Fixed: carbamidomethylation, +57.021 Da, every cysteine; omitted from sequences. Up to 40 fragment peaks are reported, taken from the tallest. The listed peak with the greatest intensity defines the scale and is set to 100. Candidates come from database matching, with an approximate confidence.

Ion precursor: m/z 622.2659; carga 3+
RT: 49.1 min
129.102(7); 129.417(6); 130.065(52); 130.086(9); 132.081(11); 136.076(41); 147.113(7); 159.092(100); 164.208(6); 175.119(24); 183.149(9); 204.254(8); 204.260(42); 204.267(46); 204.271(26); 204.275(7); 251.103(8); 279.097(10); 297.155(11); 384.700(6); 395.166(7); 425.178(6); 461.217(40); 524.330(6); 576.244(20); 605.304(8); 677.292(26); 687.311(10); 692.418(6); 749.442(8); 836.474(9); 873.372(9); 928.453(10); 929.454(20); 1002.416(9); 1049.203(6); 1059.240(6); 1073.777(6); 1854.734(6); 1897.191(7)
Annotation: 147.113 is y1, 461.217 is y4, 576.244 is y5, 677.292 is y6, 425.178 is b4, 687.311 is b6, 873.372 is b8, 1002.416 is b9, 129.102 is y1-H2O, 130.086 is y1-NH3, 136.076 is immonium Y, 159.092 is immonium W
ID: TEGHYVGEEWTDGPCK
Posterior probability: 0.99
Alternatives: none found
Modifications: only the fixed ones
Molecular formula: C80H113N21O29S
Mass error: +1.3 ppm
Matched intensity: 43%
Bonds covered: 8 of 15
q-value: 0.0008
Observed mass: 1863.776 Da
Residues whose order the peaks leave open: T1-H4, Y5-V6, G7-E8, G13-C15

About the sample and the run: Protease for the digest: trypsin. Instrument of acquisition: Q Exactive.